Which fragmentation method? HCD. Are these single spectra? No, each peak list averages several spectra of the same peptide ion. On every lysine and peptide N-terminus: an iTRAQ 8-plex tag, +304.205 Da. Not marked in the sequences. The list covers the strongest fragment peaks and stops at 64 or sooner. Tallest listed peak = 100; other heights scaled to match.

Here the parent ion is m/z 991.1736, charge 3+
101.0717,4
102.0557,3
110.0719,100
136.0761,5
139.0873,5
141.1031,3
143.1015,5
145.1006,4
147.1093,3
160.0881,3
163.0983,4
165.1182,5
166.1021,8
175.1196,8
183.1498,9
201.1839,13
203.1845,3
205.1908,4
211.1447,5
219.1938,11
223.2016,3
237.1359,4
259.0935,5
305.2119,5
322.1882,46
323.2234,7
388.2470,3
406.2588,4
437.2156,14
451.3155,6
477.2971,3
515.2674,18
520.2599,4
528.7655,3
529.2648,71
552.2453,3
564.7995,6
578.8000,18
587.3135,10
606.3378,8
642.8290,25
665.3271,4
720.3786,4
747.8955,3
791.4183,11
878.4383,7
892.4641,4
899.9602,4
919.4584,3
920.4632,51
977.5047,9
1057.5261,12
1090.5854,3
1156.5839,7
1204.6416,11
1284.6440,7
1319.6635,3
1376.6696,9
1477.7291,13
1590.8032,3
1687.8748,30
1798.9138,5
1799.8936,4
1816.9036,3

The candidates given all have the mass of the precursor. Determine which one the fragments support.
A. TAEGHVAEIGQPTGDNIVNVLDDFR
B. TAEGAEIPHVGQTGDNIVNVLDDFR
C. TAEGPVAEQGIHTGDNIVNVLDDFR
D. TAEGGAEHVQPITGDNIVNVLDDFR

D, which is TAEGGAEHVQPITGDNIVNVLDDFR. The b and y ions that match come to 16 for A, 16 for B, 16 for C and 27 for D.

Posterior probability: 0.99
Ion assignments: 101.07 (imm Q), 102.06 (imm E), 110.07 (imm H), 175.12 (y1), 183.15 (int. PI-CO), 211.14 (int. PI), 237.14 (int. HV), 305.21 (whole tag), 322.19 (y2), 406.26 (b1), 437.22 (y3), 477.30 (b2), 520.26 (b8-H2O 2+), 529.26 (b8 2+), 552.25 (y4), 578.80 (b9 2+), 606.34 (b3), 642.83 (b10 2+), 665.33 (y5), 720.38 (b5), 747.90 (b12 2+), 791.42 (b6), 878.44 (y7), 892.46 (a7), 899.96 (y16-NH3 2+), 920.46 (b7), 977.50 (y8), 1057.53 (b8), 1090.59 (y9), 1156.58 (b9), 1204.64 (y10), 1284.64 (b10), 1319.66 (y11), 1376.67 (y12), 1477.73 (y13), 1590.80 (y14), 1687.87 (y15), 1798.91 (y16-NH3), 1799.89 (y16-NH3 M+1)